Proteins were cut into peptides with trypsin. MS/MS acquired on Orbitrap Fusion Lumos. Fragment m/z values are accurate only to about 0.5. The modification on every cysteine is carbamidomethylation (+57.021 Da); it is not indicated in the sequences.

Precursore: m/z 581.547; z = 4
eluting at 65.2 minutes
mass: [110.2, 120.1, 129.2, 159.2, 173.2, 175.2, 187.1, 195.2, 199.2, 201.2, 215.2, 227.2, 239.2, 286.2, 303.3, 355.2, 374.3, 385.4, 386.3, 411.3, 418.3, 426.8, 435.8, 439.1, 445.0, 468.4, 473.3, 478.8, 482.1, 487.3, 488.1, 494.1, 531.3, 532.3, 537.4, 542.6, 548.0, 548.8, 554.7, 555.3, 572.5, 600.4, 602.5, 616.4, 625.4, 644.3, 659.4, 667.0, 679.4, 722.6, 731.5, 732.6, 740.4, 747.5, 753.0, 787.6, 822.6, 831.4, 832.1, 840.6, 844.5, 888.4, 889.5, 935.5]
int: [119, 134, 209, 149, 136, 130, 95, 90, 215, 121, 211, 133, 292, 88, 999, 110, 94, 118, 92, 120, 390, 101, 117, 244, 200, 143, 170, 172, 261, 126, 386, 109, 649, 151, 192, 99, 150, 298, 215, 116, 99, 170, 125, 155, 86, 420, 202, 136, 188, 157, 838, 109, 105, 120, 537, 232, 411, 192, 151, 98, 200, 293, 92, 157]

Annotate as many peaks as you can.
175.2,y1 +R
303.3,y2 +Q
418.3,y3 +D
531.3,y4 +I
644.3,y5 +L
731.5,y6 +S
844.5,y7 +L
487.3,y8++ +E
625.4,b10++
740.4,b12++ +TE
840.6,b14++ +LS
286.2,y2-NH3
616.4,b10-H2O++
667.0,b11-H2O++
215.2,a2
110.2,imm(H)
120.1,imm(F)
532.3,y4 M+1
732.6,y6 M+1

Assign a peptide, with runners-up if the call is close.
EIKDQFHVDHTELSLIDQR - near certain